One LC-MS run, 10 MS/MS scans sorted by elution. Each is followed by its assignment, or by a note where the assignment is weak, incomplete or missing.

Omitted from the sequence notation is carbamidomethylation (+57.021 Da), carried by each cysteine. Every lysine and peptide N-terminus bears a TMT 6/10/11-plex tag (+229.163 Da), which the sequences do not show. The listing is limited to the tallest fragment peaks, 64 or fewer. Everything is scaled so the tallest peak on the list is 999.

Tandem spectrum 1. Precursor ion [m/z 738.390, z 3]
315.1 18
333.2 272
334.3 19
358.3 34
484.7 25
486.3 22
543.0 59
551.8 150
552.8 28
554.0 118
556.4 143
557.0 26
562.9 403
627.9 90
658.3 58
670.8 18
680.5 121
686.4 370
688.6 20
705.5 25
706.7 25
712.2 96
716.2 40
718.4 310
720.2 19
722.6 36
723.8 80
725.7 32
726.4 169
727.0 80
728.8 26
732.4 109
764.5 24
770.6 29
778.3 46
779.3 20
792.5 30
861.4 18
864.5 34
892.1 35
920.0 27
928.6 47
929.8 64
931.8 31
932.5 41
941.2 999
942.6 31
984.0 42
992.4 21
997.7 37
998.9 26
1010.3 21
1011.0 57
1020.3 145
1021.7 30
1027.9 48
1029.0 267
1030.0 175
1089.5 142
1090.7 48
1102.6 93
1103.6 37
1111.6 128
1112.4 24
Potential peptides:
1. QQSAAASTDSKPIDASR and a sodium ion in place of a proton (+21.982 Da), position not fixed by the fragments: toss-up
Marked peaks:
315.1 18 ?
333.2 272 y3
334.3 19 ?
358.3 34 b1
484.7 25 ?
486.3 22 b2
543.0 59 ?
551.8 150 y8(2+)
552.8 28 ?
554.0 118 ?
556.4 143 b9(2+) or b3-NH3
557.0 26 ?
562.9 403 ?
627.9 90 ?
658.3 58 y6
670.8 18 ?
680.5 121 ?
686.4 370 ?
688.6 20 ?
705.5 25 ?
706.7 25 ?
712.2 96 ?
716.2 40 ?
718.4 310 ?
720.2 19 ?
722.6 36 ?
723.8 80 ?
725.7 32 ?
726.4 169 ?
727.0 80 ?
728.8 26 ?
732.4 109 prec-H2O(3+)
764.5 24 ?
770.6 29 ?
778.3 46 ?
779.3 20 ?
792.5 30 ?
861.4 18 ?
864.5 34 y15(2+)
892.1 35 ?
920.0 27 ?
928.6 47 y16(2+)
929.8 64 ?
931.8 31 ?
932.5 41 ?
941.2 999 b14(2+)
942.6 31 ?
984.0 42 ?
992.4 21 ?
997.7 37 ?
998.9 26 ?
1010.3 21 ?
1011.0 57 ?
1020.3 145 b16(2+)
1021.7 30 ?
1027.9 48 ?
1029.0 267 ?
1030.0 175 ?
1089.5 142 ?
1090.7 48 ?
1102.6 93 y8
1103.6 37 y8 isotope
1111.6 128 b9
1112.4 24 b9 isotope

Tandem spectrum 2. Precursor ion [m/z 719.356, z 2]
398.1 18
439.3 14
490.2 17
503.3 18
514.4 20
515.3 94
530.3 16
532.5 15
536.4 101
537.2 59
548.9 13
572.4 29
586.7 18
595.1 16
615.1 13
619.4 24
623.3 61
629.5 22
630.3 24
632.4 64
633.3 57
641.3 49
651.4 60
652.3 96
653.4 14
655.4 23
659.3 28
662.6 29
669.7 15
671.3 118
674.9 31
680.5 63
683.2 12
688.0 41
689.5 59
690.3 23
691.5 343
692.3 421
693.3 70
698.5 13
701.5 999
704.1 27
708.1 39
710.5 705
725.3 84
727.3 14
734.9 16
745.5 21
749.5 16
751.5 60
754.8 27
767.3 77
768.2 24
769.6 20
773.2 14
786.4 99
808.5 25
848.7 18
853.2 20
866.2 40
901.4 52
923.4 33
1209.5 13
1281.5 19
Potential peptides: none found

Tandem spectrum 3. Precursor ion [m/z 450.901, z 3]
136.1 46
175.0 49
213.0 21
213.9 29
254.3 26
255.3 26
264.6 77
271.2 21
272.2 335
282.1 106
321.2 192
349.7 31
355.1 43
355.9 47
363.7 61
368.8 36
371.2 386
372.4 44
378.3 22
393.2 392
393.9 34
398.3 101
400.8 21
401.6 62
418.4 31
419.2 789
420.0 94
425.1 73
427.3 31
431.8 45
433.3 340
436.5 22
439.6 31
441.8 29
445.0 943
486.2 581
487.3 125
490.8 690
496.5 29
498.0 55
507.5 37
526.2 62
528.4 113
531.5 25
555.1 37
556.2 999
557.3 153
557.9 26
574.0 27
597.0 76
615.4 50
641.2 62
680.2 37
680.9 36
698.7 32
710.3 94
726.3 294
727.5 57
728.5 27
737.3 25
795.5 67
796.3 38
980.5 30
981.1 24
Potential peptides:
1. YYPT[Dehydrated]EDVPR: very likely
Theoretical neutral mass: 1349.6819 Da | Cleavages seen: 8 of 8 | Residues whose order the peaks leave open: none
Marked peaks:
136.1 46 Imm-Y
175.0 49 y1
213.0 21 ?
213.9 29 ?
254.3 26 ?
255.3 26 ?
264.6 77 ?
271.2 21 ?
272.2 335 y2
282.1 106 ?
321.2 192 ?
349.7 31 y6(2+)
355.1 43 ?
355.9 47 ?
363.7 61 ?
368.8 36 b4(2+)
371.2 386 y3
372.4 44 y3 isotope
378.3 22 ?
393.2 392 b1
393.9 34 ?
398.3 101 y7(2+)
400.8 21 ?
401.6 62 ?
418.4 31 ?
419.2 789 ?
420.0 94 ?
425.1 73 ?
427.3 31 ?
431.8 45 ?
433.3 340 b5(2+)
436.5 22 ?
439.6 31 ?
441.8 29 ?
445.0 943 prec-H2O(3+)
486.2 581 y4
487.3 125 y4 isotope
490.8 690 b6(2+)
496.5 29 ?
498.0 55 ?
507.5 37 ?
526.2 62 ?
528.4 113 a2
531.5 25 ?
555.1 37 ?
556.2 999 b2
557.3 153 b2 isotope
557.9 26 ?
574.0 27 ?
597.0 76 ?
615.4 50 y5
641.2 62 ?
680.2 37 ?
680.9 36 ?
698.7 32 ?
710.3 94 ?
726.3 294 ?
727.5 57 ?
728.5 27 ?
737.3 25 ?
795.5 67 y7
796.3 38 ?
980.5 30 b6
981.1 24 ?

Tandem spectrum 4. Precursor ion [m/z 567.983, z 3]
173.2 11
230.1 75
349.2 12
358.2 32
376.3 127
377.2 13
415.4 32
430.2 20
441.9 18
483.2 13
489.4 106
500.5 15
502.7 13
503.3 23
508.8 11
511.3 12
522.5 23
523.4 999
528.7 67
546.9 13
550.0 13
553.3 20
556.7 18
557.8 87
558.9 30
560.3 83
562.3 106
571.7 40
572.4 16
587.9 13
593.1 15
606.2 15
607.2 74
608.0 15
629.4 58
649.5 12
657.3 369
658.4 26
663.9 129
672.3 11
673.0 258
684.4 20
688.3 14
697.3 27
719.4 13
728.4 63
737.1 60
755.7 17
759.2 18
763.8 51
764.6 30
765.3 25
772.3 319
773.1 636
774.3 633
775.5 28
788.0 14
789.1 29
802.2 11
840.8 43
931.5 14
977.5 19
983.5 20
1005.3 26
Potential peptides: none found

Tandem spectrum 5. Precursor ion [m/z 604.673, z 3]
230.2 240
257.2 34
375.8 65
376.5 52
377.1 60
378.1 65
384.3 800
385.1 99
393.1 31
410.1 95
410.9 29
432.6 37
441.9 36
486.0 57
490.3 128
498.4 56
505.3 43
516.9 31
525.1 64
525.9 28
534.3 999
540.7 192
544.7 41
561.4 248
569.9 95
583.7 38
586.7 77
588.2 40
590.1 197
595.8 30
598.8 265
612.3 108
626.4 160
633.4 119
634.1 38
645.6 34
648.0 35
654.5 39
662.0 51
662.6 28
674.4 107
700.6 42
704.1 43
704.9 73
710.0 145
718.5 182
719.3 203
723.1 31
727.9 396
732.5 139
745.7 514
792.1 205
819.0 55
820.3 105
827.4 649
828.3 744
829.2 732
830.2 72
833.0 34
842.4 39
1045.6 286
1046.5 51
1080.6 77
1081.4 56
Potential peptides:
1. FQQVPTDALANK with a sodium ion in place of a proton (+21.982 Da) (unlocalised): very likely
Marked peaks:
230.2 240 ?
257.2 34 ?
375.8 65 ?
376.5 52 ?
377.1 60 ?
378.1 65 ?
384.3 800 ?
385.1 99 ?
393.1 31 ?
410.1 95 ?
410.9 29 ?
432.6 37 ?
441.9 36 y6(2+)
486.0 57 ?
490.3 128 y2
498.4 56 ?
505.3 43 b2
516.9 31 ?
525.1 64 ?
525.9 28 ?
534.3 999 b7(2+)
540.7 192 y8(2+)
544.7 41 ?
561.4 248 y3
569.9 95 b8(2+)
583.7 38 ?
586.7 77 ?
588.2 40 ?
590.1 197 ?
595.8 30 ?
598.8 265 prec-H2O(3+)
612.3 108 ?
626.4 160 b9(2+)
633.4 119 b3
634.1 38 ?
645.6 34 ?
648.0 35 ?
654.5 39 y10(2+)
662.0 51 b10(2+)
662.6 28 ?
674.4 107 y4
700.6 42 ?
704.1 43 ?
704.9 73 ?
710.0 145 ?
718.5 182 y11(2+)
719.3 203 b11(2+)
723.1 31 ?
727.9 396 ?
732.5 139 b4
745.7 514 y5
792.1 205 ?
819.0 55 ?
820.3 105 ?
827.4 649 ?
828.3 744 ?
829.2 732 ?
830.2 72 ?
833.0 34 ?
842.4 39 ?
1045.6 286 ?
1046.5 51 ?
1080.6 77 y8
1081.4 56 y8 isotope

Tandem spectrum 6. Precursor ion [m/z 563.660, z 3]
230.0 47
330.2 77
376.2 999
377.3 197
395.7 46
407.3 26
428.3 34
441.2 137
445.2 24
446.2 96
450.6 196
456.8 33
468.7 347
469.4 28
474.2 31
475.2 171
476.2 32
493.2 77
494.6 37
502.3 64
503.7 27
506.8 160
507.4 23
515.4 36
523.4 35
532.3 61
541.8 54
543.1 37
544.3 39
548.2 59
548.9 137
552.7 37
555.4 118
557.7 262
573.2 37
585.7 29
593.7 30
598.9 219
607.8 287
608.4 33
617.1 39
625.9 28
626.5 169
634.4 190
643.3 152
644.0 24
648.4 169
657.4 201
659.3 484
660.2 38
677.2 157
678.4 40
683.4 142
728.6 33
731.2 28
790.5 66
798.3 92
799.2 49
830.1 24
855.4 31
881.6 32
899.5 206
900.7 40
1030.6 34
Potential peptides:
1. ILVAGDTMDS[Dehydrated]VK: likely
2. ILVAGDTMD[Dehydrated]SVK: long shot
Positional isomers that this scan does not fully resolve.
Protein's organism: Mus musculus
Marked peaks (best match):
230.0 47 ?
330.2 77 y4(2+)
376.2 999 y1
377.3 197 y1 isotope
395.7 46 y5(2+)
407.3 26 ?
428.3 34 a2
441.2 137 b7-H2O(2+)
445.2 24 ?
446.2 96 y6(2+)
450.6 196 b7(2+)
456.8 33 ?
468.7 347 ?
469.4 28 ?
474.2 31 ?
475.2 171 y2
476.2 32 y2 isotope
493.2 77 ?
494.6 37 ?
502.3 64 ?
503.7 27 y7(2+)
506.8 160 b8-H2O(2+)
507.4 23 ?
515.4 36 ?
523.4 35 ?
532.3 61 y8(2+)
541.8 54 ?
543.1 37 ?
544.3 39 y3
548.2 59 ?
548.9 137 ?
552.7 37 ?
555.4 118 b3
557.7 262 prec-H2O(3+)
573.2 37 b9(2+)
585.7 29 ?
593.7 30 ?
598.9 219 b10-H2O(2+)
607.8 287 b10(2+)
608.4 33 ?
617.1 39 ?
625.9 28 ?
626.5 169 b4
634.4 190 ?
643.3 152 ?
644.0 24 ?
648.4 169 b11-H2O(2+)
657.4 201 b11(2+)
659.3 484 y4
660.2 38 y4 isotope
677.2 157 ?
678.4 40 ?
683.4 142 b5
728.6 33 ?
731.2 28 ?
790.5 66 y5
798.3 92 ?
799.2 49 ?
830.1 24 ?
855.4 31 ?
881.6 32 ?
899.5 206 b7
900.7 40 ?
1030.6 34 b8

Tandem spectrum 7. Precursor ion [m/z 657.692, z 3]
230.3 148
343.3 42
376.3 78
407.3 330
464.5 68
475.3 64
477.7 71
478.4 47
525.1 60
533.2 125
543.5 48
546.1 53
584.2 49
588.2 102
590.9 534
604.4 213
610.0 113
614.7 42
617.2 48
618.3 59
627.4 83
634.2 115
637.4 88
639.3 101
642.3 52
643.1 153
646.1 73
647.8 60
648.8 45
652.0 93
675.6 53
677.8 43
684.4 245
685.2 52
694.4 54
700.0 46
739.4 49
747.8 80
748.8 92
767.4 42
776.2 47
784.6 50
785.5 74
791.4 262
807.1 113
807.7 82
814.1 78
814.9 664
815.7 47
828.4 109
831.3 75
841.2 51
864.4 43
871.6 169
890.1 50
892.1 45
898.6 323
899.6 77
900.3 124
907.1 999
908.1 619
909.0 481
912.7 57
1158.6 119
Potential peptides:
1. NMELNVLDSLNTK plus a sodium ion in place of a proton (+21.982 Da), site not determined: very likely
Protein's organism: Mus musculus
Marked peaks:
230.3 148 ?
343.3 42 ?
376.3 78 y1
407.3 330 ?
464.5 68 ?
475.3 64 b2
477.7 71 ?
478.4 47 ?
525.1 60 ?
533.2 125 ?
543.5 48 ?
546.1 53 ?
584.2 49 ?
588.2 102 ?
590.9 534 b8(2+)
604.4 213 b3
610.0 113 ?
614.7 42 ?
617.2 48 ?
618.3 59 ?
627.4 83 ?
634.2 115 b9(2+)
637.4 88 ?
639.3 101 ?
642.3 52 ?
643.1 153 ?
646.1 73 ?
647.8 60 ?
648.8 45 ?
652.0 93 prec-H2O(3+)
675.6 53 ?
677.8 43 ?
684.4 245 y10(2+)
685.2 52 ?
694.4 54 ?
700.0 46 ?
739.4 49 ?
747.8 80 ?
748.8 92 y11(2+)
767.4 42 ?
776.2 47 ?
784.6 50 ?
785.5 74 ?
791.4 262 y5
807.1 113 ?
807.7 82 ?
814.1 78 ?
814.9 664 y12(2+)
815.7 47 ?
828.4 109 ?
831.3 75 b5
841.2 51 ?
864.4 43 ?
871.6 169 ?
890.1 50 ?
892.1 45 ?
898.6 323 ?
899.6 77 ?
900.3 124 ?
907.1 999 ?
908.1 619 ?
909.0 481 ?
912.7 57 ?
1158.6 119 ?

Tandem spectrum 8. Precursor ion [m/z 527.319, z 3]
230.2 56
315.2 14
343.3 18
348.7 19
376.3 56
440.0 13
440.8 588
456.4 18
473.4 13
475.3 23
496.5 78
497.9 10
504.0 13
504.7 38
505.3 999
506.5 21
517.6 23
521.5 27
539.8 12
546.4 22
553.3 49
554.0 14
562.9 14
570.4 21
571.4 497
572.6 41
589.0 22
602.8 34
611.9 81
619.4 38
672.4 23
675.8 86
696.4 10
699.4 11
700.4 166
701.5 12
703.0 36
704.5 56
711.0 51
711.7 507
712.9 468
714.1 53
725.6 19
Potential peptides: not identified

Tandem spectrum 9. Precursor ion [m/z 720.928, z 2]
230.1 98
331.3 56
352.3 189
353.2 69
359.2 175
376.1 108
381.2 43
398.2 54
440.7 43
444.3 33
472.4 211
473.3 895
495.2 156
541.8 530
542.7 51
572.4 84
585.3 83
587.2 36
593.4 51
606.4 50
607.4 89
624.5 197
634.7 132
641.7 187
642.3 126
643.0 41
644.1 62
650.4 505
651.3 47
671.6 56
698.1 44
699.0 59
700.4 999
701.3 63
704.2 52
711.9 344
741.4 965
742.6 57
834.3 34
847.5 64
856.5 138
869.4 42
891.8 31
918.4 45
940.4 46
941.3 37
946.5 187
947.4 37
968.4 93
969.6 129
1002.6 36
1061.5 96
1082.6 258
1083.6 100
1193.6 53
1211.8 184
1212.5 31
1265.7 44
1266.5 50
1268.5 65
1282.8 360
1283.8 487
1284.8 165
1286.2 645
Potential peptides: unknown

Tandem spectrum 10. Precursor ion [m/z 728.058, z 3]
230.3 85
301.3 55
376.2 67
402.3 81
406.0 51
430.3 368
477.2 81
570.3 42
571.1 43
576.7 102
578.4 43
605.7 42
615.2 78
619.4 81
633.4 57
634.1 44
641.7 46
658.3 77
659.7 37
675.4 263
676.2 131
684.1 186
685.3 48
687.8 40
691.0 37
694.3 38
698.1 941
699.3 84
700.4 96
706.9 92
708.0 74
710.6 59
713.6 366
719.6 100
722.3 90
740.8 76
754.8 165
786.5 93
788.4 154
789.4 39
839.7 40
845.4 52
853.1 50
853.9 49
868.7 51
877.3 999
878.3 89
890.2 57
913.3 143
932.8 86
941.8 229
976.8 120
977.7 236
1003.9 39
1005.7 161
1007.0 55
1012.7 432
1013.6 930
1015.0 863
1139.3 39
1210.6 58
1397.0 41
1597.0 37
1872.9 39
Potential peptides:
1. AEPMQWASLELPTTK + a sodium ion in place of a proton (+21.982 Da) (site open): very likely
Protein's organism: Mus musculus
Marked peaks:
230.3 85 ?
301.3 55 b1
376.2 67 y1
402.3 81 a2
406.0 51 ?
430.3 368 b2
477.2 81 y2
570.3 42 y8(2+)
571.1 43 ?
576.7 102 ?
578.4 43 y3
605.7 42 ?
615.2 78 ?
619.4 81 ?
633.4 57 ?
634.1 44 ?
641.7 46 ?
658.3 77 b4
659.7 37 ?
675.4 263 y4
676.2 131 ?
684.1 186 ?
685.3 48 ?
687.8 40 ?
691.0 37 ?
694.3 38 ?
698.1 941 b10(2+)
699.3 84 ?
700.4 96 ?
706.9 92 ?
708.0 74 ?
710.6 59 ?
713.6 366 ?
719.6 100 ?
722.3 90 prec-H2O(3+)
740.8 76 ?
754.8 165 b11(2+)
786.5 93 b5
788.4 154 y5
789.4 39 y5 isotope
839.7 40 ?
845.4 52 ?
853.1 50 ?
853.9 49 ?
868.7 51 ?
877.3 999 y13(2+)
878.3 89 ?
890.2 57 ?
913.3 143 ?
932.8 86 y14-H2O(2+) or y14-NH3(2+)
941.8 229 y14(2+)
976.8 120 ?
977.7 236 ?
1003.9 39 ?
1005.7 161 ?
1007.0 55 ?
1012.7 432 ?
1013.6 930 ?
1015.0 863 ?
1139.3 39 ?
1210.6 58 y9
1397.0 41 y10
1597.0 37 ?
1872.9 39 ?

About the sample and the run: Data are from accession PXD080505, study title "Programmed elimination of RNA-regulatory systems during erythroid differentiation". Species in the dataset: Homo sapiens and Mus musculus. Sorted reticulocytes lysed in urea, reduced/alkylated, chloroform-methanol precipitated, Trypsin/LysC digested, TMT labeled, pooled, basic pH reversed-phase fractionated (12 fractions), nanoLC on Accucore C18, Orbitrap Lumos/Ascend with FAIMS in SPS-MS3 mode. Sample conditions: material: sorted blood reticulocytes; method: TMT multiplexed, SPS-MS3 with FAIMS; fraction: BPRP fraction 10. Enzyme used for proteolysis: trypsin. The experiment used CID for fragmentation. Fragment tolerance: 0.5 m/z.